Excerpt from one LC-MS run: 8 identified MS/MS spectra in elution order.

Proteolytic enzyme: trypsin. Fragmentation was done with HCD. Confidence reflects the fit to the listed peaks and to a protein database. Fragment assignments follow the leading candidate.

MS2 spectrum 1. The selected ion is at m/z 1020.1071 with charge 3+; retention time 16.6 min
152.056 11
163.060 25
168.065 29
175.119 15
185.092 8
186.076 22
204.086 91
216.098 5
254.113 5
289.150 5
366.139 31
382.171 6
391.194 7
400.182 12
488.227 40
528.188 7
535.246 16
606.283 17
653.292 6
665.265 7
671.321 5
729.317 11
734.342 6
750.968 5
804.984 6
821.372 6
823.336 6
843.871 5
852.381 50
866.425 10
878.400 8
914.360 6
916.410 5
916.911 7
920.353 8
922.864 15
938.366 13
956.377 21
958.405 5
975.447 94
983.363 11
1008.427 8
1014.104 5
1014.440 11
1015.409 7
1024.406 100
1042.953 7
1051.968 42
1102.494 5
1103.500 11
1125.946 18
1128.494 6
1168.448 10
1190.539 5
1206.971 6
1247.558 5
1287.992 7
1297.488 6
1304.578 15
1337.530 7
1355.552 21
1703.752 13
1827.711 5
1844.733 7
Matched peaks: 175.119 is y1 +R, 391.194 is y3 +SE, 535.246 is y5 +GS, 606.283 is y6 +A, 734.342 is y7 +Q, 821.372 is y8 +S, 878.400 is y9 +G, 975.447 is y10 +P, 488.227 is y10++, 1103.500 is y11 +Q, 1190.539 is y12 +S, 1247.558 is y13 +G, 1304.578 is y14 +G, 1703.752 is y18, 852.381 is y18++, 916.410 is y19++ +Q, 1051.968 is y22++ +PSS, 1102.494 is y23++ +T, 956.377 is b11, 1355.552 is b15, 843.871 is y18-NH3++, 938.366 is b11-H2O, 1014.104 is p-H2O+++, 185.092 is int PS, 216.098 is int SQ, 400.182 is int PSSQ, 916.911 is y19++ iso1, 1014.440 is p-H2O+++ iso1
Leading candidate: TSSGSSSSSSTPSSQPSSQGGSQPGSQAGSSER
Chance of being right: 99%
Monoisotopic mass: 3057.2991 Da; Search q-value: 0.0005

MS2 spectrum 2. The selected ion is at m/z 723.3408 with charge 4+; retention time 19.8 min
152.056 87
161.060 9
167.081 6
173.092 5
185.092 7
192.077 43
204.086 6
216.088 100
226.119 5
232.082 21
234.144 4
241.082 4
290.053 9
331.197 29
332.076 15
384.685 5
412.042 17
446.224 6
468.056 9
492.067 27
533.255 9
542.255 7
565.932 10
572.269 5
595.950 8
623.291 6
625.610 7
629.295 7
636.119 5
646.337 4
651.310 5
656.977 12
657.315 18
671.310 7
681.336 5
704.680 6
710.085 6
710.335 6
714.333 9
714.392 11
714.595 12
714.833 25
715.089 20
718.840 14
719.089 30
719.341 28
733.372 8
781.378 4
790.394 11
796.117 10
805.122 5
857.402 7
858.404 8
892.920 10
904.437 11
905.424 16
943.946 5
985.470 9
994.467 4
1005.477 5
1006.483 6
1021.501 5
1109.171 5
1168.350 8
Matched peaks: 234.144 is y2 +SK, 331.197 is y3 +P, 446.224 is y4 +D, 533.255 is y5 +S, 646.337 is y6 +L, 733.372 is y7 +S, 790.394 is y8 +G, 904.437 is y9 +N, 1005.477 is y10 +T, 572.269 is b5, 857.402 is b16++, 892.920 is b17++ +A, 629.295 is b18+++ +T, 781.378 is y16-H2O++, 241.082 is b2-H2O, 718.840 is p-H2O++++, 719.089 is p-NH3++++, 719.341 is p-NH3++++ iso1
Leading candidate: EEGKQQEKPEGAETTAATTNGSLSDPSK
Chance of being right: 90%
Monoisotopic mass: 2889.3476 Da; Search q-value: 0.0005

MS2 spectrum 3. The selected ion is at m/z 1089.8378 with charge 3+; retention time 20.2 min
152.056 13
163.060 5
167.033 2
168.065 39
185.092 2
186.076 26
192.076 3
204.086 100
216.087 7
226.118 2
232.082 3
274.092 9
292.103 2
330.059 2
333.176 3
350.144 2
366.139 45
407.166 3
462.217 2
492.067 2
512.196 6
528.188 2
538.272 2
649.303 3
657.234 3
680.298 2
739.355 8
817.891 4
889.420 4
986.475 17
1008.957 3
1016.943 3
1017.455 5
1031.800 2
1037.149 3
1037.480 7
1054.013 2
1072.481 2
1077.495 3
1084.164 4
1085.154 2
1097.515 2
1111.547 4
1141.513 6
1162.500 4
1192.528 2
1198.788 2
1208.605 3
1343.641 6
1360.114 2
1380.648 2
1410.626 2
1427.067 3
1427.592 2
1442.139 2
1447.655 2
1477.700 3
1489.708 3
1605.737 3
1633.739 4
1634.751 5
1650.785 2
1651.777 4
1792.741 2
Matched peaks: 333.176 is y3 +GEK, 462.217 is y4 +E, 889.420 is y8, 986.475 is y9 +P, 1634.751 is y16, 817.891 is y16++, 1037.149 is y31+++, 1162.500 is b12, 1447.655 is b15 +PST, 1633.739 is b17 +SV, 1008.957 is b22++, 1077.495 is b23++ +H, 1141.513 is b24++ +Q, 1097.515 is y10-NH3, 1605.737 is a17, 1084.164 is p-NH3+++, 1037.480 is y31+++ iso1
Leading candidate: SAPSSSDSATRDPSTSVPASGAHQPPQTTEGEK
Chance of being right: 90%
Monoisotopic mass: 3266.4923 Da; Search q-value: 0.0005

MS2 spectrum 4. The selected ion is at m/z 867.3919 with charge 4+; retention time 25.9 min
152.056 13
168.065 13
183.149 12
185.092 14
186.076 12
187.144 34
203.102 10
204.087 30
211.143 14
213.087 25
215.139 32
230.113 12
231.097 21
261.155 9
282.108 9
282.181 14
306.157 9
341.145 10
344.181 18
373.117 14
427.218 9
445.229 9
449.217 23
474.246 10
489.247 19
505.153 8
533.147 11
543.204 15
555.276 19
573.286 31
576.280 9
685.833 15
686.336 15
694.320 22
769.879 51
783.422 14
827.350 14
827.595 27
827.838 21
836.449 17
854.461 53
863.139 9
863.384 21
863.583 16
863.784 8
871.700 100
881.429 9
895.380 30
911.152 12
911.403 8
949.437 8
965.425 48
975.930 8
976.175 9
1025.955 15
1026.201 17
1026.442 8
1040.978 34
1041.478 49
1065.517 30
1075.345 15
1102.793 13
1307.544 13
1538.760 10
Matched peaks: 261.155 is y2 +NK, 489.247 is y4 +PM, 576.280 is y5 +S, 881.429 is y8 +PHA, 1065.517 is y10 +PS, 685.833 is y13++ +PAH, 1538.760 is y15 +PA, 769.879 is y15++, 1040.978 is y20++, 694.320 is y20+++, 871.700 is y24+++, 895.380 is y25+++ +A, 965.425 is y27+++ +PL, 215.139 is b2 +TL, 344.181 is b3 +E, 445.229 is b4 +T, 573.286 is b5 +Q, 783.422 is b7 +PL, 854.461 is b8 +A, 427.218 is b4-H2O, 555.276 is b5-H2O, 836.449 is b8-H2O, 187.144 is a2, 863.139 is p-NH3++++, 183.149 is int PL-CO, 185.092 is int PS, 203.102 is int ET-CO, 211.143 is int PL, 213.087 is int PD, 230.113 is int TQ, 231.097 is int ET, 282.181 is int PLA, 306.157 is int PAH, 341.145 is int QDP, 373.117 is int PDC(cam), 474.246 is int PAPAH, 505.153 is int C(cam)C(cam)PS, 533.147 is int PDC(cam)C(cam), 543.204 is int PSDQD, 686.336 is y13++ iso1, 863.384 is p-NH3++++ iso1, 1041.478 is y20++ iso1
Leading candidate: TLETQPLAPDC(cam)C(cam)PSDQDPAPAHPSPHASPMNK
Chance of being right: 90%
Monoisotopic mass: 3465.5388 Da; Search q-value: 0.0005

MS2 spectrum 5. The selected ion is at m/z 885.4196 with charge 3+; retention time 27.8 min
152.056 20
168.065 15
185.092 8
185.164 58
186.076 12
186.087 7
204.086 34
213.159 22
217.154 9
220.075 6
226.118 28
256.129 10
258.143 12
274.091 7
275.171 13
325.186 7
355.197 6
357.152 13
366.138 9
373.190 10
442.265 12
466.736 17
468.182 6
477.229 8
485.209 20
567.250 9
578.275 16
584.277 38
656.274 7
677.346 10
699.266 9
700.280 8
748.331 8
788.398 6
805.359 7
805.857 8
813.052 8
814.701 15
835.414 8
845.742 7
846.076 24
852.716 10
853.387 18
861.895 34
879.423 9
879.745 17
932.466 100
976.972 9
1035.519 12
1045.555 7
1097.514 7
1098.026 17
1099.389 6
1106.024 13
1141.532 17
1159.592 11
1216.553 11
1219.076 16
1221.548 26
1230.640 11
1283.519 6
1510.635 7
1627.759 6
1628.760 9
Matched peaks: 275.171 is y2 +QK, 477.229 is y4 +SD, 578.275 is y5 +T, 677.346 is y6 +V, 835.414 is y8 +SA, 932.466 is y9 +P, 466.736 is y9++, 1045.555 is y10 +L, 1159.592 is y11 +N, 1230.640 is y12 +A, 1098.026 is y21++, 1141.532 is y22++ +S, 1221.548 is y23++ +C(cam), 814.701 is y23+++, 213.159 is b2 +LV, 373.190 is b3 +C(cam), 656.274 is b12++, 748.331 is b14++ +IA, 805.359 is b15++ +N, 861.895 is b16++ +L, 258.143 is y2-NH3, 853.387 is b16-NH3++, 185.164 is a2, 879.423 is p-H2O+++, 879.745 is p-NH3+++, 185.092 is int PS, 186.087 is int GQ, 256.129 is int PSA, 325.186 is int NLP, 355.197 is int PSAV, 805.857 is b15++ iso1
Leading candidate: LVC(cam)SGENDNHGQIANLPSAVTSDQK
Chance of being right: 99%
Monoisotopic mass: 2653.2402 Da; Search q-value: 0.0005

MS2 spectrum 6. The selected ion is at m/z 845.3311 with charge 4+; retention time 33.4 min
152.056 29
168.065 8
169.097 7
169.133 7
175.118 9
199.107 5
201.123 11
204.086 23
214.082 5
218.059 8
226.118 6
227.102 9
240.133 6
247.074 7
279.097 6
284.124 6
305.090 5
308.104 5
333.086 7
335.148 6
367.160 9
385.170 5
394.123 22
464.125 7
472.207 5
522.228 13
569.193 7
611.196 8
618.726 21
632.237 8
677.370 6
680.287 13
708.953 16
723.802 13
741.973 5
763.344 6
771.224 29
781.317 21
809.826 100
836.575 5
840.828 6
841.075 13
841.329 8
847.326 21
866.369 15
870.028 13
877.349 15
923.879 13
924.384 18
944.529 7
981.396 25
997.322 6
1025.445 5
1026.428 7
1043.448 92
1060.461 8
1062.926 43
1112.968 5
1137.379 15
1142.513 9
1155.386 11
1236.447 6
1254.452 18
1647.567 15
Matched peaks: 175.118 is y1 +R, 335.148 is y2 +C(cam), 472.207 is y3 +H, 632.237 is y4 +C(cam), 847.326 is y6 +SQ, 1043.448 is y8 +PV, 522.228 is y8++, 1142.513 is y9 +V, 680.287 is y11++ +GC(cam), 723.802 is y12++ +S, 781.317 is y13++ +D, 809.826 is y14++ +G, 866.369 is y15++ +I, 923.879 is y16++ +D, 981.396 is y17++ +D, 1062.926 is y18++ +Y, 708.953 is y18+++, 741.973 is y19+++ +V, 870.028 is y23+++, 247.074 is b2 +MD, 464.125 is b4 +GC(cam), 611.196 is b5 +F, 771.224 is b6 +C(cam), 997.322 is b8 +PE, 1155.386 is b10 +GT, 1254.452 is b11 +V, 1647.567 is b14 +YDD, 1025.445 is y8-H2O, 1026.428 is y8-NH3, 1137.379 is b10-H2O, 1236.447 is b11-H2O, 840.828 is p-H2O++++, 841.075 is p-NH3++++, 199.107 is int PE-CO, 201.123 is int TV, 218.059 is int GC(cam), 227.102 is int PE, 279.097 is int YD, 284.124 is int PEG, 305.090 is int SGC(cam), 308.104 is int C(cam)F, 333.086 is int DGC(cam), 385.170 is int PEGT, 394.123 is int YDD, 841.329 is p-NH3++++ iso1, 924.384 is y16++ iso1
Leading candidate: MDGC(cam)FC(cam)PEGTVYDDIGDSGC(cam)VPVSQC(cam)HC(cam)R
Chance of being right: 99%
Monoisotopic mass: 3377.2974 Da; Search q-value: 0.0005

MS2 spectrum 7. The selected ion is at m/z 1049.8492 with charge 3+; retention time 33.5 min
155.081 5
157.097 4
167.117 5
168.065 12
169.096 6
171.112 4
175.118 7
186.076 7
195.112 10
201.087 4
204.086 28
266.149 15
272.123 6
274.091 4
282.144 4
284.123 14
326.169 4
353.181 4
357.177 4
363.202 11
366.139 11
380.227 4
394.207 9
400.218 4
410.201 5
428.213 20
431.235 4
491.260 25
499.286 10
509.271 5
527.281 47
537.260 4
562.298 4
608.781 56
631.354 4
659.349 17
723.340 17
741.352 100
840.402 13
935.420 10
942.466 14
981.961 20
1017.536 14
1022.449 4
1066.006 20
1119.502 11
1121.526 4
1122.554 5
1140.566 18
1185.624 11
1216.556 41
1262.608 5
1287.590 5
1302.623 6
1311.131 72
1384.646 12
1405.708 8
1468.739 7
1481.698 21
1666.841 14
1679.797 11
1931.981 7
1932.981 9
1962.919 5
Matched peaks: 175.118 is y1 +R, 537.260 is y5, 723.340 is y6 +W, 935.420 is y8 +PD, 1022.449 is y9 +S, 1119.502 is y10 +P, 1216.556 is y11 +P, 608.781 is y11++, 1287.590 is y12 +A, 1384.646 is y13 +P, 1481.698 is y14 +P, 741.352 is y14++, 1679.797 is y16 +PT, 840.402 is y16++, 1962.919 is y19 +PGE, 981.961 is y19++, 1066.006 is y21++ +PA, 1262.608 is y25++, 1311.131 is y26++ +P, 201.087 is b2 +EA, 272.123 is b3 +A, 428.213 is b5 +VG, 527.281 is b6 +V, 1017.536 is b11, 1185.624 is b13 +PA, 1468.739 is b16 +PGE, 1666.841 is b18 +PT, 1931.981 is b21 +PPA, 1121.526 is y22-NH3++, 1302.623 is y26-NH3++, 353.181 is b4-H2O, 410.201 is b5-H2O, 509.271 is b6-H2O, 400.218 is a5, 499.286 is a6, 155.081 is int PG, 157.097 is int VG, 167.117 is int PP-CO, 169.096 is int PA, 171.112 is int AV, 195.112 is int PP, 266.149 is int PPA, 282.144 is int PPS, 284.123 is int PGE, 363.202 is int PPPA, 394.207 is int PPAQ, 491.260 is int PPPAQ, 562.298 is int PPAQPA, 1932.981 is b21 iso1
Leading candidate: EAAVGVPPPAQPAPGEPTPPAPPSPDWTSSSR
Chance of being right: 99%
Monoisotopic mass: 3146.5309 Da; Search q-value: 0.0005

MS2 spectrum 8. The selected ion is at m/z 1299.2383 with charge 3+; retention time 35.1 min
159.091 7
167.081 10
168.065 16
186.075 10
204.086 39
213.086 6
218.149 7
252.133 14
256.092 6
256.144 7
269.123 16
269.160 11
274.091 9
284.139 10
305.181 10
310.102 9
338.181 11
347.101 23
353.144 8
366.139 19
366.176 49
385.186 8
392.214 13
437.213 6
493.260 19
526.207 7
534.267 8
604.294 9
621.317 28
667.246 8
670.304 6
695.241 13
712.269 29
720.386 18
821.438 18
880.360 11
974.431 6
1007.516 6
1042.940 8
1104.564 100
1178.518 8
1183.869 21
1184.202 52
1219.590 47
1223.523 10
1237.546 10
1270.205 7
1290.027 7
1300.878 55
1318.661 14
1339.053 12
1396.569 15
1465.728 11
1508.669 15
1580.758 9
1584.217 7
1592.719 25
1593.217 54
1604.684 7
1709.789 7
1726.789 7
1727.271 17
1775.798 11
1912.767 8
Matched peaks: 218.149 is y2 +AK, 305.181 is y3 +S, 392.214 is y4 +S, 493.260 is y5 +T, 621.317 is y6 +Q, 720.386 is y7 +V, 821.438 is y8 +T, 1007.516 is y9 +W, 1104.564 is y10 +P, 1219.590 is y11 +D, 1318.661 is y12 +V, 1465.728 is y13 +F, 1580.758 is y14 +D, 1709.789 is y15 +E, 1508.669 is y28++, 1592.719 is y30++ +PA, 1183.869 is y34+++, 347.101 is b3 +ADC(cam), 712.269 is b7, 880.360 is b9 +PA, 1339.053 is b26++, 1396.569 is b27++ +D, 604.294 is y6-NH3, 695.241 is b7-NH3, 213.086 is int PD, 252.133 is int PPG, 256.144 is int PW-CO, 269.123 is int PGN, 284.139 is int PW, 366.176 is int PPGN, 385.186 is int PWT, 437.213 is int PGNPA, 534.267 is int PPGNPA, 159.091 is W immonium, 1184.202 is y34+++ iso1, 1593.217 is y30++ iso1
Leading candidate: ADC(cam)PPGNPAPTSNHGPDATEAEEDFVDPWTVQTSSAK
Chance of being right: 99%
Monoisotopic mass: 3894.6915 Da; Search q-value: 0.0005